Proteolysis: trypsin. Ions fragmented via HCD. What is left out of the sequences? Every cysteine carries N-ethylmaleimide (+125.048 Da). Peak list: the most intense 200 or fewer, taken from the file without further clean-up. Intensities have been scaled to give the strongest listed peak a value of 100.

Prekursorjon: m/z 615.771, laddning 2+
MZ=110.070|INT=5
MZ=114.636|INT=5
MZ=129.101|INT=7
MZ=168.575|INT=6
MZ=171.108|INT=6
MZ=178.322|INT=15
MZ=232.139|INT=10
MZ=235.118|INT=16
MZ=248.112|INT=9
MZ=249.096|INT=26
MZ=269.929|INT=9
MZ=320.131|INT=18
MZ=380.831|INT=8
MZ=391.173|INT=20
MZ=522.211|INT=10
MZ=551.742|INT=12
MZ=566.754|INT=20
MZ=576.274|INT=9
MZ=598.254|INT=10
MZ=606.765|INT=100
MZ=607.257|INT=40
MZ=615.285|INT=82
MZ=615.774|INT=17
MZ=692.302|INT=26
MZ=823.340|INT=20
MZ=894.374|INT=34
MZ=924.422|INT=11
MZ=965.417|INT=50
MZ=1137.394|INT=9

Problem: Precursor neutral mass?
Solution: The value is 1229.527 Da, the product of (m/z − 1.00728) and 2.

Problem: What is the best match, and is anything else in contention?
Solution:
1. QHAAMMEAEGR (99%)

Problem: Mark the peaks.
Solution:
110.070: immonium H
232.139: y2
248.112: b2-H2O
249.096: b2-NH3
320.131: b3-NH3
391.173: b4-NH3
522.211: b5-NH3
551.742: y10^2
606.765: p-H2O^2
607.257: p-NH3^2
615.774: p^2
692.302: y6
823.340: y7
894.374: y8
965.417: y9

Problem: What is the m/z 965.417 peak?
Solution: That's y9 at m/z 965.417, in other words the last 9 residues (AAMMEAEGR), charge 1+.

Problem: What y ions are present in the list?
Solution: y2, y6, y7, y8, y9 and y10.

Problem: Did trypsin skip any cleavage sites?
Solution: None present.